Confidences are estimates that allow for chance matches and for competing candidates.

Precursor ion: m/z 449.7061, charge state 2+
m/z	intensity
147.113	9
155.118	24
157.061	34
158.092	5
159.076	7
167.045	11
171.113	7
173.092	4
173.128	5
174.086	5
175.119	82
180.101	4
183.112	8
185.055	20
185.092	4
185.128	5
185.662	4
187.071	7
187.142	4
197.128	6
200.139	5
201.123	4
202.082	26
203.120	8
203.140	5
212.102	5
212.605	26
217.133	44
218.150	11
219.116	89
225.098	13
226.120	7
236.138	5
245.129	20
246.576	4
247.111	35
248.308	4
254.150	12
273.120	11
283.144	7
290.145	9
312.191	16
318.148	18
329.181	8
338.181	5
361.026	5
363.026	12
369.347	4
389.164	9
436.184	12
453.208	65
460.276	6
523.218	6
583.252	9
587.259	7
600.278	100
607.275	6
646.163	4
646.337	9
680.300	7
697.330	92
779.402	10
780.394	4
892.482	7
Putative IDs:
1. SNPFYDR (confidence 0.99)
Molecular formula: C40H55N11O13
Precursor error: -0.5 ppm
Backbone bonds with an ion: 5 of 6
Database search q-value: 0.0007
Protein match: Mediator of RNA polymerase II transcription subunit 6 (MED6, O75586)
Neutral mass: 897.398 Da
What each peak is:
147.113	9	?
155.118	24	?
157.061	34	?
158.092	5	y(1)-17
159.076	7	?
167.045	11	?
171.113	7	?
173.092	4	?
173.128	5	?
174.086	5	a(2)
175.119	82	y(1)
180.101	4	?
183.112	8	?
185.055	20	b(2)-17
185.092	4	?
185.128	5	?
185.662	4	?
187.071	7	?
187.142	4	?
197.128	6	?
200.139	5	?
201.123	4	?
202.082	26	b(2)
203.120	8	?
203.140	5	?
212.102	5	int. NP
212.605	26	?
217.133	44	int. PF-28
218.150	11	?
219.116	89	?
225.098	13	?
226.120	7	?
236.138	5	?
245.129	20	int. PF
246.576	4	?
247.111	35	?
248.308	4	?
254.150	12	?
273.120	11	y(2)-17
283.144	7	?
290.145	9	y(2)
312.191	16	?
318.148	18	?
329.181	8	?
338.181	5	?
361.026	5	?
363.026	12	?
369.347	4	?
389.164	9	?
436.184	12	y(3)-17
453.208	65	y(3)
460.276	6	?
523.218	6	int. PFYD
583.252	9	y(4)-17
587.259	7	?
600.278	100	y(4)
607.275	6	?
646.163	4	?
646.337	9	?
680.300	7	y(5)-17
697.330	92	y(5)
779.402	10	?
780.394	4	?
892.482	7	?

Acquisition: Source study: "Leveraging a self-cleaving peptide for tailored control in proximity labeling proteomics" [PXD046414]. Source species: Homo sapiens. Conditions of this sample: material: cells; extract: streptavidin pull-down of biotinylated proteins. Cleaved with trypsin. The spectra were recorded on Q Exactive HF. Where isotope peaks gave a fragment's charge, it was converted to its singly charged m/z.